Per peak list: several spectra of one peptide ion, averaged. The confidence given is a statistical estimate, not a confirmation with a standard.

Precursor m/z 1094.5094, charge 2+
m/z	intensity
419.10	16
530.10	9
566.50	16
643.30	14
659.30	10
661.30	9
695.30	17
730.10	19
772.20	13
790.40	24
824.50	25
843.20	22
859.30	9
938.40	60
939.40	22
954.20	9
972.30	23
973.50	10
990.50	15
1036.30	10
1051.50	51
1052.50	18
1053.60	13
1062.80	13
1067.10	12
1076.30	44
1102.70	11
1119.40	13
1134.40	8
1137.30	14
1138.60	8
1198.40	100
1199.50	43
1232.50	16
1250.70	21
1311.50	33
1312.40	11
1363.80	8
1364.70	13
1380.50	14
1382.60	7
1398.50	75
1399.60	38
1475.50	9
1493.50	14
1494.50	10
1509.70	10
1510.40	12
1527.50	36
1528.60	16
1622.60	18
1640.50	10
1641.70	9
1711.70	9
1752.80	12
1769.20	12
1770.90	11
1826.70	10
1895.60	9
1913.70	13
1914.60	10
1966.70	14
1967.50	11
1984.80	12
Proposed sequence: EAFEALESIM(ox)LNEEFGSAGK, probability 99%
PTMs: oxidation on M10
Calculated mass: 2187.0042 Da
Intensity explained: 77%
Cleavages seen: 14 of 19
Source protein: Bifunctional purine biosynthetic protein ADE1 (ade1, P20772)
Organism: Schizosaccharomyces pombe
Peak labels:
- 419.10: y5
- 530.10: b5-H2O
- 566.50: y6
- 643.30: b6-H2O
- 661.30: b6
- 695.30: y7
- 772.20: b7-H2O
- 790.40: b7
- 824.50: y8
- 859.30: b8-H2O
- 938.40: y9
- 939.40: y9 iso1
- 972.30: b9-H2O
- 990.50: b9
- 1051.50: y10
- 1052.50: y10 iso1
- 1119.40: b10-H2O
- 1137.30: b10
- 1198.40: y11
- 1199.50: y11 iso1
- 1232.50: b11-H2O
- 1250.70: b11
- 1311.50: y12
- 1312.40: y12 iso1
- 1364.70: b12
- 1398.50: y13
- 1399.60: y13 iso1
- 1475.50: b13-H2O
- 1493.50: b13
- 1494.50: b13 iso1
- 1509.70: y14-H2O
- 1527.50: y14
- 1528.60: y14 iso1
- 1622.60: b14
- 1711.70: y16
- 1752.80: b15-NH3
- 1826.70: b16
- 1913.70: b17
- 1914.60: b17 iso1
- 1966.70: b18-H2O
- 1967.50: b18-H2O iso1
- 1984.80: b18

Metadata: Sample from Schizosaccharomyces pombe. Which fragmentation method? CID. The fragment scans are low resolution (about ±0.5 m/z).